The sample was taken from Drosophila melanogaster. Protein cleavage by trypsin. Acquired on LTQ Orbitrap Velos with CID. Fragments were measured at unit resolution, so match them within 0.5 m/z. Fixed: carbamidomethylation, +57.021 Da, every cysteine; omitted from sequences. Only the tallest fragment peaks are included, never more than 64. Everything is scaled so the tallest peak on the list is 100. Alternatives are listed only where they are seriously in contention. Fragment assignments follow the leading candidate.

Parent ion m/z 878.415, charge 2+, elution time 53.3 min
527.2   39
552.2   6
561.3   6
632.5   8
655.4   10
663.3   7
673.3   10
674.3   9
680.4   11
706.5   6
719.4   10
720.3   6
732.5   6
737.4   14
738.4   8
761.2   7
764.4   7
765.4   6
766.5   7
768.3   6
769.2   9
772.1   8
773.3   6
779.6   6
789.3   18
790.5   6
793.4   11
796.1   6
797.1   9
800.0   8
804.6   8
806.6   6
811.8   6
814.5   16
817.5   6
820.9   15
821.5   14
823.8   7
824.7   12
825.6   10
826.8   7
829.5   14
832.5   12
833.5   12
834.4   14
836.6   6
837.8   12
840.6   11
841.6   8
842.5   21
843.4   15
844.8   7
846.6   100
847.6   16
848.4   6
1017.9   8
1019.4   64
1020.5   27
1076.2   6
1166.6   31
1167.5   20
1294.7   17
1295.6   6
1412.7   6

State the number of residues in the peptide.
14 residues in total.

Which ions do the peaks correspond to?
552.2 y4, 680.4 y5 +Q, 793.4 y6 +I, 1019.4 y8 +PE, 1166.6 y9 +F, 1294.7 y10 +K, 820.9 y13++ +M(+15.99)AQ, 737.4 b6, 834.4 b7 +P, 663.3 y5-NH3, 719.4 b6-H2O, 738.4 b6 isotope, 1020.5 y8 isotope, 1167.5 y9 isotope, 1295.6 y10 isotope

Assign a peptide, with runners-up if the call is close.
DM(+15.99)AQKFPEIQFEEK (very strong, 99%)

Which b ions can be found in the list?
b6 and b7.

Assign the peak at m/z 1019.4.
m/z 1019.4 corresponds to y8, i.e. the last 8 residues (PEIQFEEK), charge 1+.

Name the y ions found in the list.
y4, y5, y6, y8, y9, y10 and y13.

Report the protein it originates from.
Probable isocitrate dehydrogenase [NAD] subunit alpha, mitochondrial (Idh3a, Q9VWH4), residues 233 to 246.